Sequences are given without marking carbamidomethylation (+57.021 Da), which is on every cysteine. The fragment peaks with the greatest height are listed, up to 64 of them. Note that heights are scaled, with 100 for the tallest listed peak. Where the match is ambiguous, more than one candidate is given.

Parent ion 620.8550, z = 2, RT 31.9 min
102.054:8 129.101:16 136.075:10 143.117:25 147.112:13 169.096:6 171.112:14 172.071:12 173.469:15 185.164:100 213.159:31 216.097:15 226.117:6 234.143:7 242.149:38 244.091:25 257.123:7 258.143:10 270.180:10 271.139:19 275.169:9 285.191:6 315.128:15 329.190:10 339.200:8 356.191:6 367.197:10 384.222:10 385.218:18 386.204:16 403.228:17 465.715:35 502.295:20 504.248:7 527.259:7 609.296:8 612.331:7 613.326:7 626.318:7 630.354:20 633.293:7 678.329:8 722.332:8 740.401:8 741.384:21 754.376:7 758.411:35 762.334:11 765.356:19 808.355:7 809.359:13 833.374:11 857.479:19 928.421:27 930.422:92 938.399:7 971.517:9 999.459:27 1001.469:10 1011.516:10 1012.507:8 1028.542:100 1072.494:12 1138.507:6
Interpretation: LVGNVQQVQQK
Reliability: almost certain, 99%
Mass error: +1.5 ppm; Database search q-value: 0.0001; Species: Labeo rohita; Precursor neutral mass: 1239.695 Da
Ions assigned:
- 129.10: y1-H2O
- 147.11: y1
- 172.07: int(GN)
- 185.16: a2
- 213.16: b2
- 257.12: int(QQ)
- 258.14: y2-NH3
- 270.18: b3
- 271.14: int(VGN)
- 275.17: y2
- 356.19: int(VQQ)
- 367.20: b4-NH3
- 384.22: b4
- 385.22: y3-H2O
- 386.20: y3-NH3
- 403.23: y3
- 502.30: y4
- 613.33: y5-NH3
- 630.35: y5
- 741.38: y6-NH3
- 758.41: y6
- 857.48: y7
- 971.52: y8
- 1011.52: y9-NH3
- 1028.54: y9
Probable second peptide in the scan: NEAYSEDSISK/2 at m/z 621.78, with y2 234.14, b2 244.09, b3 315.13, y6 678.33, y7 765.36, y8 928.42, y9 999.46

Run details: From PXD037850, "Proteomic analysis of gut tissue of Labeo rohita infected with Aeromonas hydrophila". Sample origin: Labeo rohita. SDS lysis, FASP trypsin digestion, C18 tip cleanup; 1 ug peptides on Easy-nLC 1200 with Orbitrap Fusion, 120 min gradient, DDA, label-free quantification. The digest was prepared with trypsin. Measured on Orbitrap Fusion (HCD).